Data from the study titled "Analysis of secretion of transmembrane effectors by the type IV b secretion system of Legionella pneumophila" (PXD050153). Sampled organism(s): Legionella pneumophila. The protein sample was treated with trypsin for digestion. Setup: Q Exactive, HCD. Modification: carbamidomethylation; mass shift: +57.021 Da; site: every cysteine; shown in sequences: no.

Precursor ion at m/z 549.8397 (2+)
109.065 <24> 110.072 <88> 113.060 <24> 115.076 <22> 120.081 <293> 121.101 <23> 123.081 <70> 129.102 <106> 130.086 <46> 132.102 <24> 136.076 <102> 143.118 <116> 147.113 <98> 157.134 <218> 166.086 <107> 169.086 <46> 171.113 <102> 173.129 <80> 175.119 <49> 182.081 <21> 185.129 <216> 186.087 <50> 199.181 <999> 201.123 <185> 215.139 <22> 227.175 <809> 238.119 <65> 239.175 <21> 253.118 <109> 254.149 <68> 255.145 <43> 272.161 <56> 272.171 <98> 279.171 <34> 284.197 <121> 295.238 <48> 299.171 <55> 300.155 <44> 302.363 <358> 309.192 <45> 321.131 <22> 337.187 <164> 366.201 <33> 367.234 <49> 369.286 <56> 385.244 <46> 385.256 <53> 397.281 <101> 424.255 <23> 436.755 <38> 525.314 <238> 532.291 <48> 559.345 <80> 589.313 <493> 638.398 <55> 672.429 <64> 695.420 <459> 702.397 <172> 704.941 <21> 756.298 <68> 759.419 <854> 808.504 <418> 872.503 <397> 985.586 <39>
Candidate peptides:
#1 LLIGIGM[+15.9949]LPR | 99%
Molecular formula: C50H91N13O12S
Monoisotopic mass: 1097.6631 Da
Cleavages seen: 9 of 9
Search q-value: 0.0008
Neutral mass: 1097.665 Da
Interpreted peaks:
143.118 → int(IG-CO)
171.113 → int(IG)
175.119 → y1
199.181 → a2
227.175 → b2
255.145 → y2-NH3
272.171 → y2
284.197 → int(LIG)
369.286 → a4
385.256 → y3
397.281 → b4
436.755 → y8^2
525.314 → y5-CH4SO
532.291 → y4
589.313 → y5
638.398 → y6-CH4SO
695.420 → y7-CH4SO
702.397 → y6
759.419 → y7
808.504 → y8-CH4SO
872.503 → y8
985.586 → y9